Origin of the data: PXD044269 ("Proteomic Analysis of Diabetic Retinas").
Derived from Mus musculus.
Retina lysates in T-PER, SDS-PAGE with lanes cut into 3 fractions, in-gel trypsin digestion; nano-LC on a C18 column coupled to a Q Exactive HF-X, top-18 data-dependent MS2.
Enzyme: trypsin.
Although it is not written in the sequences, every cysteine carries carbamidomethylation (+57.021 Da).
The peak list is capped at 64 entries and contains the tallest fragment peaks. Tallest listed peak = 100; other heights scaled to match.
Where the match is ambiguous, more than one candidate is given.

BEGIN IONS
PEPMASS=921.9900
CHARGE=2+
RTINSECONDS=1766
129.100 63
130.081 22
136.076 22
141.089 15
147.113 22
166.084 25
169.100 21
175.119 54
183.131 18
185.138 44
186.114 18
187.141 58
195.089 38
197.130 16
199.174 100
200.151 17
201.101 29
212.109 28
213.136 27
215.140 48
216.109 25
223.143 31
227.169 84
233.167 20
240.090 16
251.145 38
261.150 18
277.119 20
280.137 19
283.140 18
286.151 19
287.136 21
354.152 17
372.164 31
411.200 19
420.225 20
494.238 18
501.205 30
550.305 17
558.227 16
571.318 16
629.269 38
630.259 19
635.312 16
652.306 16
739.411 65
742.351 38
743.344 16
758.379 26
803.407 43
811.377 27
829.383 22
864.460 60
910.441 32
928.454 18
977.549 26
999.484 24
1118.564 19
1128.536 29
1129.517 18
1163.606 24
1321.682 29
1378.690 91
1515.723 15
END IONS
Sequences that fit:
1) TILHGGTGELPSFITGSR, 99%
Precursor error: +1.0 ppm
Matched intensity: 24%
Backbone bonds with an ion: 9 of 17
Observed mass: 1841.965 Da
Fragment matches:
175.119,y1
187.141,a2
197.130,b2-H2O
215.140,b2
420.225,y4
758.379,y15^2
864.460,y8
977.549,y9
1163.606,b12
1321.682,y13
1378.690,y14